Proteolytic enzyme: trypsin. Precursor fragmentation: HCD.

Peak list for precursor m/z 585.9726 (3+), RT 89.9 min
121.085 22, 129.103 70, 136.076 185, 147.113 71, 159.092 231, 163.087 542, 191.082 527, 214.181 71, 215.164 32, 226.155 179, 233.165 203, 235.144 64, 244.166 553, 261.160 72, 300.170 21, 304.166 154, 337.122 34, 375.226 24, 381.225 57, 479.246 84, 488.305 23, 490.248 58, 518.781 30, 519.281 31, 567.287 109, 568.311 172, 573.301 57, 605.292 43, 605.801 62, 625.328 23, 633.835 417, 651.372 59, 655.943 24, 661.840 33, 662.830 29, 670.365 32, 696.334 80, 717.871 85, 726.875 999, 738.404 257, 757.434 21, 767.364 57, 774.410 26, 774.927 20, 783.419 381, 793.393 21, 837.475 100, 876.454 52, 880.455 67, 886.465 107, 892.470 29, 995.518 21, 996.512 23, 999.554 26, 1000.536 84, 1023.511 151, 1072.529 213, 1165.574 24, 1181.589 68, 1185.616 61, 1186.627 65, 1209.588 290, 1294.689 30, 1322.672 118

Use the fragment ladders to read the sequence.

From precursor m/z 585.9726 and charge 3+, the neutral mass comes to 1754.896 Da.

y series, C-terminal residue first, counted from water plus a proton (19.018):
y1 147.113: +128.095 = K
y2 244.166: +97.053 = P
y3 381.225: +137.059 = H
y? 567.287: +186.062 = a gap that could be W, or A + D, or E + G
y? 696.334: +129.047 = E
y? 767.364: +71.030 = A
y? 880.455: +113.091 = L/I
Remainder from the last y ion to MH+: 875.45 = unidentified residues

From a start of one proton (1.007), the b ions read from the N-terminal end:
b1 191.082: +190.075 = F with the terminal +43.01
b2 304.166: +113.084 = L/I
b3 490.248: +186.082 = W
b? 876.454: +386.206 = unidentified residues

Partial sequence: [Carbamyl]-FLW[386.206 Da]LAE[186.062 Da]HPK. I and L are not distinguished.

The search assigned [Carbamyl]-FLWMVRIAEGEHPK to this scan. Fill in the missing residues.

- MVR: calculated 386.210, observed 386.206
- GE: calculated 186.064, observed 186.062
The peptide's calculated mass is 1754.893 Da.

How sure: 99%
Peak annotations: 129.103 y1-H2O+, 147.113 y1+, 159.092 Imm-W, 163.087 a1+, 191.082 b1+, 226.155 y2-H2O+, 244.166 y2+, 300.170 int LW, 304.166 b2+, 381.225 y3+, 490.248 b3+, 518.781 y9++, 519.281 y9++ M+1, 567.287 y5+, 568.311 y10++, 573.301 int WMVR, 625.328 y11-NH3++, 633.835 y11++, 696.334 y6+, 717.871 y12-H2O++, 726.875 y12++, 767.364 y7+, 774.410 y13-H2O++, 783.419 y13++, 876.454 b6+, 880.455 y8+